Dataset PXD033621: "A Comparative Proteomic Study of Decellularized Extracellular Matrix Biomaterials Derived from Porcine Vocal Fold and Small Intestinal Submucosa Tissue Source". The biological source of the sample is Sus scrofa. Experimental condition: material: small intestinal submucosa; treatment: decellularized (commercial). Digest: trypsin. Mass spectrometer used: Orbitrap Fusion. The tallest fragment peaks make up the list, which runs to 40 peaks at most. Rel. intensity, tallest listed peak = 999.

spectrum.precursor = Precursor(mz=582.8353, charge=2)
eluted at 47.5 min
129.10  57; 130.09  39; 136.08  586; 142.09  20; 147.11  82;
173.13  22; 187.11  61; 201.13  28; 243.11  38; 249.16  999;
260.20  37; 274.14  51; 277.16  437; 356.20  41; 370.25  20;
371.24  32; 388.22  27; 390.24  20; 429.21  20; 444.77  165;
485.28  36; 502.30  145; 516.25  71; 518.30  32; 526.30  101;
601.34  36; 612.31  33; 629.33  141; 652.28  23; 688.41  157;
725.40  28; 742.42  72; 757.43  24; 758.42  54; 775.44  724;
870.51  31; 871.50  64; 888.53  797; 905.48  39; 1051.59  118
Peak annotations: 147.11 = y1 +K, 260.20 = y2 +L, 502.30 = y4 +NQ, 688.41 = y5 +K[Carboxymethyl], 775.44 = y6 +S, 388.22 = y6²⁺, 888.53 = y7 +L, 444.77 = y7²⁺, 1051.59 = y8 +Y, 526.30 = y8²⁺, 277.16 = b2 +LY, 390.24 = b3 +L, 905.48 = b7, 129.10 = y1-H2O, 130.09 = y1-NH3, 370.25 = y3-H2O, 371.24 = y3-NH3, 485.28 = y4-NH3, 757.43 = y6-H2O, 758.42 = y6-NH3, 870.51 = y7-H2O, 871.50 = y7-NH3, 249.16 = a2, 173.13 = internal LS-CO, 201.13 = internal LS, 243.11 = internal NQ, 274.14 = internal SK[Carboxymethyl], 356.20 = internal NQL, 429.21 = internal K[Carboxymethyl]NQ, 516.25 = internal SK[Carboxymethyl]NQ, 136.08 = immonium Y
Candidates:
1. LYLSK[Carboxymethyl]NQLK (75%)